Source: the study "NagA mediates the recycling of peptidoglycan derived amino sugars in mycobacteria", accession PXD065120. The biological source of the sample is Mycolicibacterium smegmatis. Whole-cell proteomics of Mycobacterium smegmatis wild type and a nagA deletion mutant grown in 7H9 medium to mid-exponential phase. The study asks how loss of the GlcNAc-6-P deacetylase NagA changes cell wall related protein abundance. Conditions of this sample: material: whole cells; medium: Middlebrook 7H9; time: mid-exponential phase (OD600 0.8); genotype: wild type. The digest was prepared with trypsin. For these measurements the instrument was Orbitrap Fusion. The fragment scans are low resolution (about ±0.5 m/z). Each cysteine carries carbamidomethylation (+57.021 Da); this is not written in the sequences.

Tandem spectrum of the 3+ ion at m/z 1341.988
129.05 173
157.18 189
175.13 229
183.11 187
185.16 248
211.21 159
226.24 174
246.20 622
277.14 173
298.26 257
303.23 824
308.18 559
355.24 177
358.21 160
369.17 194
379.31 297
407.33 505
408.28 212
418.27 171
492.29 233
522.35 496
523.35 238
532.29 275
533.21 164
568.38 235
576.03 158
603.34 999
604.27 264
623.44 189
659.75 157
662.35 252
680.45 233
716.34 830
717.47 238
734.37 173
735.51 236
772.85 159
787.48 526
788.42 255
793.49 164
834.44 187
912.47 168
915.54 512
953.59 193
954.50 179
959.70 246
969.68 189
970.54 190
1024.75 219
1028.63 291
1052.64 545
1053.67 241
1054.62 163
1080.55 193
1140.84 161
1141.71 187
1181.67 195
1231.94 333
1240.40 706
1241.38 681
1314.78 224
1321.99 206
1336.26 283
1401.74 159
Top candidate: EFVDDGAIDPDHASPLLVSVFLDKDFTFVVSSEADAR
Confidence: 0.90
Molecular formula: C181H271N43O61 | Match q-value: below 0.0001 | From protein: Fatty acid synthase (MSMEI_4637, I7GCU8) | Measured neutral mass: 4022.942 Da | Order taken from the database: E1-F2, V3-A7, I8-A13, S14-F26, F28-V29, V30-D35
Ion assignments: 157.18 -> y1-H2O; 175.13 -> y1; 246.20 -> y2; 277.14 -> b2; 358.21 -> b3-H2O; 716.34 -> b7-H2O; 717.47 -> b7-H2O iso1; 734.37 -> b7; 735.51 -> y7 or b14^2; 834.44 -> y8; 1080.55 -> y10; 1181.67 -> y11; 1321.99 -> y24^2; 1336.26 -> parent-H2O^3